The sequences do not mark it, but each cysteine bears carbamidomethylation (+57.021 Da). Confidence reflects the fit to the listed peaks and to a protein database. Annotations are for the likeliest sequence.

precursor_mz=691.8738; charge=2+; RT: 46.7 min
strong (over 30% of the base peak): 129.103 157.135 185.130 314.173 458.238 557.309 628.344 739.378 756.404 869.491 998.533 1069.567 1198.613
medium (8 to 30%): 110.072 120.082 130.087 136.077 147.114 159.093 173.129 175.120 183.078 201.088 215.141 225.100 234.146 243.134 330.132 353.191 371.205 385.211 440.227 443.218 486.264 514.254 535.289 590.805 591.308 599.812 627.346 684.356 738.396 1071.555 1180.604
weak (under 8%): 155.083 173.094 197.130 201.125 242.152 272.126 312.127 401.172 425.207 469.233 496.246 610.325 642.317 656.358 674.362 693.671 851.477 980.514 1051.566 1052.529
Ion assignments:
- y1 +K, 147.114
- y2 +S, 234.146
- y3 +H, 371.205
- y4 +S, 458.238
- y5 +V, 557.309
- y6 +A, 628.344
- y7 +Q, 756.404
- y8 +L, 869.491
- y9 +E, 998.533
- y10 +A, 1069.567
- y10^2, 535.289
- y11 +E, 1198.613
- y11^2, 599.812
- y12^2 +L, 656.358
- b2 +AL, 185.130
- b3 +E, 314.173
- b4 +A, 385.211
- b5 +E, 514.254
- y1-H2O, 129.103
- y1-NH3, 130.087
- y3-H2O, 353.191
- y4-H2O, 440.227
- y7-H2O, 738.396
- y7-NH3, 739.378
- y8-H2O, 851.477
- y9-H2O, 980.514
- y10-H2O, 1051.566
- y11-H2O, 1180.604
- y11-H2O^2, 590.805
- b5-H2O, 496.246
- a2, 157.135
- internal-EA-CO, 173.094
- internal-EA-H2O, 183.078
- internal-EA, 201.088
- internal-LE-CO, 215.141
- internal-SH, 225.100
- internal-LQ, 242.152
- internal-LE, 243.134
- internal-EAE, 330.132
- internal-LEAE, 443.218
- imm H, 110.072
- y11-H2O^2 13C, 591.308
Best match: ALEAELQAVSHSK
Probability correct: 99%
Modifications: none
Chemical formula: C59H99N17O21
Theoretical neutral mass: 1381.7201 Da
Mass error: +9.3 ppm
Explained intensity: 84%
Backbone bonds with an ion: 12 of 12
Protein match: Golgin subfamily A member 3 (GOLGA3, Q08378)
Location: 1046-1058
Precursor neutral mass: 1381.733 Da
Order not shown by the fragments: none

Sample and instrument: Organism of origin: Homo sapiens. Fragmentation | HCD.